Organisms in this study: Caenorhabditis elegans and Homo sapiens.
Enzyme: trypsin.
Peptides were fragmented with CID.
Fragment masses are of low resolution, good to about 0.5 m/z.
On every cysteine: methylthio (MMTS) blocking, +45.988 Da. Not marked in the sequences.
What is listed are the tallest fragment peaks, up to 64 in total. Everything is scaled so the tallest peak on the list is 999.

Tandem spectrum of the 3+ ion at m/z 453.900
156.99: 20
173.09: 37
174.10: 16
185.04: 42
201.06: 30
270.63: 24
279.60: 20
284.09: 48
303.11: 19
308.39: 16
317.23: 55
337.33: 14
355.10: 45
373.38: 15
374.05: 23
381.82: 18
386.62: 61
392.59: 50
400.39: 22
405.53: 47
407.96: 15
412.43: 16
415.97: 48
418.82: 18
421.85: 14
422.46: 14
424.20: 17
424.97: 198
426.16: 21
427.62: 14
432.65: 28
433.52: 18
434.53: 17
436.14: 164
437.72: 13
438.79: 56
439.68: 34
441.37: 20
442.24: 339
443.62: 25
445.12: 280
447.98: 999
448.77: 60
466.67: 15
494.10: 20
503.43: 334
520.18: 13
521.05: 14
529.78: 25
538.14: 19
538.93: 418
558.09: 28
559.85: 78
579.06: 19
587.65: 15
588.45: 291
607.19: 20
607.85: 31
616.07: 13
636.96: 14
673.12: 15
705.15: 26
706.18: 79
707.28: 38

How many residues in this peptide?
Residues: 14.

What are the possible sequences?
  SPVASSSADASPKR 99%

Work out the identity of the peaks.
b2+ = 185.04, b3+ = 284.09, b4+ = 355.10, y3+ = 400.39, y13+++ = 424.97, b5+ = 442.24, parent-H2O+++ = 447.98, y10++ = 503.43, y11++ = 538.93, y12++ = 588.45

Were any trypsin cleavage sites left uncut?
Yes, 1: after K13.

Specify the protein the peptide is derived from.
HMG (hmg-11, G5EEL9, Caenorhabditis elegans), residues 81 to 94.